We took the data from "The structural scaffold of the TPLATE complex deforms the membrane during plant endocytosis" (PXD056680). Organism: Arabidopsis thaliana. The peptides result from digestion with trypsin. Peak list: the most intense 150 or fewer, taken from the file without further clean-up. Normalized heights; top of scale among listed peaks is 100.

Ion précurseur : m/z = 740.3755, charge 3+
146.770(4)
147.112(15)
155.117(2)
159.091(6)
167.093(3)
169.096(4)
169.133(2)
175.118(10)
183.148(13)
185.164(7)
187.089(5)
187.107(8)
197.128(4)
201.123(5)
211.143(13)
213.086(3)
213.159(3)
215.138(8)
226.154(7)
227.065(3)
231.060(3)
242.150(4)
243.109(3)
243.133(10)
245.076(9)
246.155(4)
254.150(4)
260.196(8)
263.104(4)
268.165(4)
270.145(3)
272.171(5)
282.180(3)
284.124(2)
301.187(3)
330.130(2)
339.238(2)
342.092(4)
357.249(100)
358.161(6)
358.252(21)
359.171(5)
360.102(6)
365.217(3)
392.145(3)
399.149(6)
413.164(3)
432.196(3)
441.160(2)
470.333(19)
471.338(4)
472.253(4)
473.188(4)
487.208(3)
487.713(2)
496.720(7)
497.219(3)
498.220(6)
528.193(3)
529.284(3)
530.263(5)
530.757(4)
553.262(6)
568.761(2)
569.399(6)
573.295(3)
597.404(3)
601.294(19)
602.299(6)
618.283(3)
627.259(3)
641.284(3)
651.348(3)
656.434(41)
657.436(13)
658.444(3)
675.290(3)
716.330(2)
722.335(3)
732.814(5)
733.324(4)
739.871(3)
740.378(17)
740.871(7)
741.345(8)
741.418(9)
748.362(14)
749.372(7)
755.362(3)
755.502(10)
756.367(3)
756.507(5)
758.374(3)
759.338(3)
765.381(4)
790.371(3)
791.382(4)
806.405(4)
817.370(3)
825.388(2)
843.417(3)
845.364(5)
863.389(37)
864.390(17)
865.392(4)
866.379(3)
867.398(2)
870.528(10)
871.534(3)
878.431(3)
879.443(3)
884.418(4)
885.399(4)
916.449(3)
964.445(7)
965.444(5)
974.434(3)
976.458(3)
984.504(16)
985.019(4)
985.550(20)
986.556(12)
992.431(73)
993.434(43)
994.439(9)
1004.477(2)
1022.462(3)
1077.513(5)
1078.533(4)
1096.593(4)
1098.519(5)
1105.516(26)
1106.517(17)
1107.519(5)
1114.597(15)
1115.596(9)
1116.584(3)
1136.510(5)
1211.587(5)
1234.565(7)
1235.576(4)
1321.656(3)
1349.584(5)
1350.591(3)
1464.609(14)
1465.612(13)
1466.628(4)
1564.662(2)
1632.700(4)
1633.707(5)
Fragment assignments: y1 (147.112); y2 (260.196); y3 (357.249); y4 (470.333); y5 (569.399); y6 (656.434); y7 (755.502); y8 (870.528); y9 (985.550); y10 (1114.597); b3 (359.171); b4 (472.253); b5 (601.294); b6 (748.362); b7 (863.389); b7^2 (432.196); b8 (992.431); b8^2 (496.720); b9 (1105.516); b9^2 (553.262); b10 (1234.565); b11 (1349.584); b11^2 (675.290); b12 (1464.609); b12^2 (732.814); y3-H2O (339.238); y10-H2O (1096.593); b14-H2O (1632.700); a5 (573.295); a9 (1077.513); precursor^3 (740.378); int. VS-H2O (169.096); int. IP-CO (183.148); int. VI-CO (185.164); int. VS (187.107); int. IP (211.143); int. VI (213.159); int. LE-CO (215.138); int. DE-H2O (227.065); int. DD (231.060); int. LE (243.133); int. DE (245.076); int. FD (263.104); int. DDV (330.130); int. EDD-H2O (342.092); int. DEL (358.161); int. EDD (360.102); int. EFD (392.145); int. LEDD (473.188); y3 iso1 (358.252); y4 iso1 (471.338); b8^2 iso1 (497.219); b5 iso1 (602.299); y6 iso1 (657.436); y6 iso2 (658.444); b6 iso1 (749.372); y7 iso1 (756.507); b7 iso1 (864.390); b7 iso2 (865.392); y8 iso1 (871.534); y9 iso1 (986.556); b8 iso1 (993.434); b8 iso2 (994.439); b9 iso1 (1106.517); b9 iso2 (1107.519); y10 iso1 (1115.596); b10 iso1 (1235.576); b11 iso1 (1350.591); b12 iso1 (1465.612); b12 iso2 (1466.628); b14-H2O iso1 (1633.707)
Hits:
#1 SDRLEFDELEDDVSVIPLK, high, 99%
Modified residues: none | Elemental formula: C97H155N23O36 | Calculated mass: 2218.1005 Da | Mass error: +1.9 ppm | Matched intensity: 73% | Bond coverage: 16 of 18 | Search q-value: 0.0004 | Measured neutral mass: 2218.105 Da | Order taken from the database: S1-R3